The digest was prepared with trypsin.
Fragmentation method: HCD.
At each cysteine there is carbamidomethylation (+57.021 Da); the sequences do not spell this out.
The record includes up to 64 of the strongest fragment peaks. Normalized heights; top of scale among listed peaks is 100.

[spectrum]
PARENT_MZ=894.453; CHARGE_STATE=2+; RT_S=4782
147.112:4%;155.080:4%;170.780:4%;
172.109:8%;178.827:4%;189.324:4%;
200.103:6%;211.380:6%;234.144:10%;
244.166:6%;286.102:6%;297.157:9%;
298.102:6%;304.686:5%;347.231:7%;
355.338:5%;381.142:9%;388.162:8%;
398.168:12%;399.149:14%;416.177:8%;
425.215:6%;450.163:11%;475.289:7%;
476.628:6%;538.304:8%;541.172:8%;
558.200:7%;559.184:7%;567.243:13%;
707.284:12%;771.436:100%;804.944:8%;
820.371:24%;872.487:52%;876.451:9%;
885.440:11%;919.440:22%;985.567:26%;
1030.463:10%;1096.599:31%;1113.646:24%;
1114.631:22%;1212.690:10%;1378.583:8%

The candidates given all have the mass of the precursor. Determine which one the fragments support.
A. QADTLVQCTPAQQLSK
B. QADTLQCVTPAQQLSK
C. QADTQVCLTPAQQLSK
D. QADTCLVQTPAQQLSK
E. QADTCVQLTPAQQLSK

Candidate E. Matched b and y ions per candidate: 8 for A, 8 for B, 9 for C, 9 for D and 11 for E.

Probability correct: 0.99
Peak labels: 147.112 y1+, 172.109 a2+, 200.103 b2+, 234.144 y2+, 297.157 internal-PAQ, 298.102 b3-NH3+, 347.231 y3+, 388.162 internal-CVQ, 398.168 b4-H2O+, 399.149 b4-NH3+, 416.177 b4+, 425.215 internal-PAQQ, 475.289 y4+, 558.200 b5-H2O+, 559.184 b5-NH3+, 771.436 y7+, 872.487 y8+, 885.440 precursor-H2O++, 985.567 y9+, 1096.599 y10-NH3+, 1113.646 y10+, 1212.690 y11+